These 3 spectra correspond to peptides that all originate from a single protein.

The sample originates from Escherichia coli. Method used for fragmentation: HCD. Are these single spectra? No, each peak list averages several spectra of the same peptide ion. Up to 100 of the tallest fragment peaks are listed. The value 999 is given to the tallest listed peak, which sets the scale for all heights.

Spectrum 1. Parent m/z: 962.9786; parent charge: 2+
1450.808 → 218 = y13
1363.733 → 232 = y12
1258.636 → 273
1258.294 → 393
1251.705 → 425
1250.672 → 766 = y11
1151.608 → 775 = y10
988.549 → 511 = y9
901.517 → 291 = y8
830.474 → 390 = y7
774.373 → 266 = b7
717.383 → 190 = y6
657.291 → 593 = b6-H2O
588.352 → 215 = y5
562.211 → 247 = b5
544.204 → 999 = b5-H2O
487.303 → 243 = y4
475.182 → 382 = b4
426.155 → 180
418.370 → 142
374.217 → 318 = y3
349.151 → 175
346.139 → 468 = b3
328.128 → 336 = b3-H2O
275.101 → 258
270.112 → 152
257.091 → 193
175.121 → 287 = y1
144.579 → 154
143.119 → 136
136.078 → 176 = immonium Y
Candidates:
  S[+86.0004]TAESIVYSALETLAQR (high)

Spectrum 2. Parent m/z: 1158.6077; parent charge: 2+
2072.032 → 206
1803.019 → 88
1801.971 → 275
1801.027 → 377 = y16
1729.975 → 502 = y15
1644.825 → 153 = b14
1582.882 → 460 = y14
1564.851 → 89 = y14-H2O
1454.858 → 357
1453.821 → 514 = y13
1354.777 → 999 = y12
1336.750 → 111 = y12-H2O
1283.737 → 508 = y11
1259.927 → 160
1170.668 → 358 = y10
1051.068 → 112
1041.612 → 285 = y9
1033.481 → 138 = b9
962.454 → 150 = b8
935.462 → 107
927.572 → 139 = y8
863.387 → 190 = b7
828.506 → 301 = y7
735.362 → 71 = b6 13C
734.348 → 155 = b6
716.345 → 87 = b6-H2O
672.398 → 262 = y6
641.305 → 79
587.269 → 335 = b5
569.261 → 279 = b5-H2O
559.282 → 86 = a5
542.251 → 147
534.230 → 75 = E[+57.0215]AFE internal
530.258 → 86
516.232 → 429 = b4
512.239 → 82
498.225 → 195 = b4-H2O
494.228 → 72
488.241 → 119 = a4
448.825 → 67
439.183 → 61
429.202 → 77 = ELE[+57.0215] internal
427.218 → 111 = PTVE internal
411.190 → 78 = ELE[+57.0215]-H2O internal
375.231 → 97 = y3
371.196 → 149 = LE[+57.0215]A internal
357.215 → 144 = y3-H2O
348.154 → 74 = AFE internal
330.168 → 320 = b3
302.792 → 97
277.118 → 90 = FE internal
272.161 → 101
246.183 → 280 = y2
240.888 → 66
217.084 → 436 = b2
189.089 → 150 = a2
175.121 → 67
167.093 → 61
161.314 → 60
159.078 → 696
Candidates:
  SELE[+57.0215]AFEVALENVRPTVEVK (high)

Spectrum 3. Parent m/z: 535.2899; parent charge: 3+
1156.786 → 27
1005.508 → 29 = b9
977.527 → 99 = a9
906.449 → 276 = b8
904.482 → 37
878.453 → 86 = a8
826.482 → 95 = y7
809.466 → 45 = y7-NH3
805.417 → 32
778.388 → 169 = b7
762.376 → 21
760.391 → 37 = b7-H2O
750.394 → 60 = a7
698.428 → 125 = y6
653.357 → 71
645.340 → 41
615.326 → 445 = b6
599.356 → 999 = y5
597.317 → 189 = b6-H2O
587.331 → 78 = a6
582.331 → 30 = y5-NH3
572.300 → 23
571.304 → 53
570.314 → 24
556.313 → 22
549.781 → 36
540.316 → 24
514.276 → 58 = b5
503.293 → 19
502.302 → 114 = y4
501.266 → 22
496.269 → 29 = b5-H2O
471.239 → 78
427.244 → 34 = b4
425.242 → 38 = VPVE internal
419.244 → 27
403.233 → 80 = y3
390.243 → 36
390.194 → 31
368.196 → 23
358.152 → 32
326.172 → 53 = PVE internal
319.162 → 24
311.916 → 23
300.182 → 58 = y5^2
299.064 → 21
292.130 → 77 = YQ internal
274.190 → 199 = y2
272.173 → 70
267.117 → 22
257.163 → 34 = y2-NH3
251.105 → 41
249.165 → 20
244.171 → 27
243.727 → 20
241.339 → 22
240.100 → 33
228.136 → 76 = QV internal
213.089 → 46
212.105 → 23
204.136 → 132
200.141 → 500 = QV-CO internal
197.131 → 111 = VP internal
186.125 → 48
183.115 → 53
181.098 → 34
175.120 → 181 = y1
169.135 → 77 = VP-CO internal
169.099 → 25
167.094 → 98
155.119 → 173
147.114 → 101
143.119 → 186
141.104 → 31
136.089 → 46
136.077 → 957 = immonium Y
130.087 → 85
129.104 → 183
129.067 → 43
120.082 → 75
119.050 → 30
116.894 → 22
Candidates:
  [+57.0215]-RVGGSTYQVPVEVR (high)

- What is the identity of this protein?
  Small ribosomal subunit protein uS7 (rpsG, P02359).

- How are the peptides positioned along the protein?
  STAESIVYSALETLAQR (37-53), SELEAFEVALENVRPTVEVK (57-76), RVGGSTYQVPVEVR (79-92).

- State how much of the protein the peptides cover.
  51 of 179 residues covered (28%).